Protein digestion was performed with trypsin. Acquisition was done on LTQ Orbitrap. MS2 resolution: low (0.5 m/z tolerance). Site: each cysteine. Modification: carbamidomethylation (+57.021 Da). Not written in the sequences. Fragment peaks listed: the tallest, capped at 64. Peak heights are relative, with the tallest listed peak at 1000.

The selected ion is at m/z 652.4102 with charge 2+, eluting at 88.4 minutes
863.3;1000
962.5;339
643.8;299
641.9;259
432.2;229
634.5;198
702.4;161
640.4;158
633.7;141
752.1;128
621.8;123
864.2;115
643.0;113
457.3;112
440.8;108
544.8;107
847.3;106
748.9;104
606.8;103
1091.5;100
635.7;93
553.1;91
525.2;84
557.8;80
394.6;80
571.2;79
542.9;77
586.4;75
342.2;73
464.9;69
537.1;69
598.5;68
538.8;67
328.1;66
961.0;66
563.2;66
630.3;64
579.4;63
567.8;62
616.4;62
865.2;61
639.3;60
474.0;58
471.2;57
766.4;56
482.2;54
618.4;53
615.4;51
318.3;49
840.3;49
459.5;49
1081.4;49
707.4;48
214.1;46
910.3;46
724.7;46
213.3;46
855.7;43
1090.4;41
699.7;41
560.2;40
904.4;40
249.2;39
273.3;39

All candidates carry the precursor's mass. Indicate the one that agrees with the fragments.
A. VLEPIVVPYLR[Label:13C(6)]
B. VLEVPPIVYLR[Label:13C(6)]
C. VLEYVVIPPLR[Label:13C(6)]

B, which is VLEVPPIVYLR[Label:13C(6)]. Matched fragment ions of the b and y series: 9 for A, 14 for B and 5 for C.

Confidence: 99%
Fragment ions: 342.2 -> b3 | 432.2 -> y7^2+ | 457.3 -> y3 | 766.4 -> y6 | 847.3 -> b8 | 863.3 -> y7 | 864.2 -> y7 iso1 | 962.5 -> y8 | 1091.5 -> y9